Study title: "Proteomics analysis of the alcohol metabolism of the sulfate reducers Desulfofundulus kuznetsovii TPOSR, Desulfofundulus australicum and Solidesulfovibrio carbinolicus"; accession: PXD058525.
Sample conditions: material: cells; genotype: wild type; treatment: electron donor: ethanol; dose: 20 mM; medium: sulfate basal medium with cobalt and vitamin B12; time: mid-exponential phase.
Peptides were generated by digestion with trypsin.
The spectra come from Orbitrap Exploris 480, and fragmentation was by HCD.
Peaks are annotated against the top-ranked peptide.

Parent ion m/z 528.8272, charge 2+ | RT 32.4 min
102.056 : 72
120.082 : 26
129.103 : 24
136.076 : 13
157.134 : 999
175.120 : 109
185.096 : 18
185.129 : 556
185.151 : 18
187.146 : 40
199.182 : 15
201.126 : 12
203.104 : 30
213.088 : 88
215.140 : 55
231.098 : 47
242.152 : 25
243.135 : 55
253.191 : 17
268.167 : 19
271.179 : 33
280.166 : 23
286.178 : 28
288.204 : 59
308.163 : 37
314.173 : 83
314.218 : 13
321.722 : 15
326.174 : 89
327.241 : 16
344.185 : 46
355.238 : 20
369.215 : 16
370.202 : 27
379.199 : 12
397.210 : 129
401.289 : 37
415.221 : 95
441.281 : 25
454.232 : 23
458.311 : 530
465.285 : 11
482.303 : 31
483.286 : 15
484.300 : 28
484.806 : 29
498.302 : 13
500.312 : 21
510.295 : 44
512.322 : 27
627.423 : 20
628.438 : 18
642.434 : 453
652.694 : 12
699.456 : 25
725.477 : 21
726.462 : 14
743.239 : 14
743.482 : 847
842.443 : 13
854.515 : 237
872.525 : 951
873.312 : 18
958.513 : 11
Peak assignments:
* 175.120 = y1 +R
* 288.204 = y2 +I
* 401.289 = y3 +L
* 458.311 = y4 +G
* 642.434 = y6 +LA
* 321.722 = y6^2
* 743.482 = y7 +T
* 872.525 = y8 +E
* 185.129 = b2 +AL
* 314.173 = b3 +E
* 415.221 = b4 +T
* 271.179 = y2-NH3
* 441.281 = y4-NH3
* 512.322 = y5-NH3
* 725.477 = y7-H2O
* 726.462 = y7-NH3
* 854.515 = y8-H2O
* 484.300 = y9-H2O^2
* 397.210 = b4-H2O
* 510.295 = b5-H2O
* 157.134 = a2
* 286.178 = a3
* 187.146 = internal TL-CO
* 203.104 = internal ET-CO
* 213.088 = internal ET-H2O
* 215.140 = internal TL
* 231.098 = internal ET
* 242.152 = internal LAG
* 243.135 = internal LE
* 326.174 = internal LET-H2O
* 344.185 = internal LET
* 355.238 = internal LAGL
* 102.056 = Imm-E
* 484.806 = y9-H2O^2+i
Candidate: ALETLAGLIR
Posterior probability: 99%
Modifications: none; Molecular formula: C47H85N13O14; Precursor mass error: +5.6 ppm; Bond coverage: 7 of 9; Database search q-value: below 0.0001; Source protein: MBL fold hydrolase (C3Y92_09915, A0A4V0YQU5); Position in protein: 437-446; Measured neutral mass: 1055.640 Da